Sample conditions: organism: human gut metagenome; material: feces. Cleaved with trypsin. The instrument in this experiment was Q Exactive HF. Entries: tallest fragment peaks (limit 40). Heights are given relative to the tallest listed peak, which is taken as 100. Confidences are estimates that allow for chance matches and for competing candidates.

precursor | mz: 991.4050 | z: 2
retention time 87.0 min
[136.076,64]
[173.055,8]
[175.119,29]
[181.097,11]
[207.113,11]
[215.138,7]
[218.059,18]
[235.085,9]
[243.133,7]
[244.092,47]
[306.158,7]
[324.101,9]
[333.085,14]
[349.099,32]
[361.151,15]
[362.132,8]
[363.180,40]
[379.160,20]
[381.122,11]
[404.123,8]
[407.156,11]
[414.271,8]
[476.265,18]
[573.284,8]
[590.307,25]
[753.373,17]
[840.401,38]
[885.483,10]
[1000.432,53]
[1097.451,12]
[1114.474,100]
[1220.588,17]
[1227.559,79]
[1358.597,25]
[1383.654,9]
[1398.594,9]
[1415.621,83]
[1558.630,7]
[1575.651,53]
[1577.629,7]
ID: GDAYC[Carbamidomethyl]GMLNC[Carbamidomethyl]SYNLGMR, secure, 99%
Modifications: carbamidomethylation on C5 and carbamidomethylation on C10
Mass error: +0.2 ppm
Bond coverage: 15 of 16
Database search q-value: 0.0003
Residues whose order the peaks leave open: G1-D2
Assignments:
y1	175.119
y2	306.158
y3	363.180
y4	476.265
y5	590.307
y6	753.373
y7	840.401
y8	1000.432
y9	1114.474
y10	1227.559
y11	1358.597
y12	1415.621
y13	1575.651
b2	173.055
b3	244.092
b4	407.156
y5-NH3	573.284
y9-NH3	1097.451
y12-NH3	1398.594
y13-NH3	1558.630
a4	379.160
int(C[Carbamidomethyl]G)	218.059
int(YC[Carbamidomethyl])	324.101
int(C[Carbamidomethyl]GM)	349.099
int(YC[Carbamidomethyl]G)	381.122
immonium Y	136.076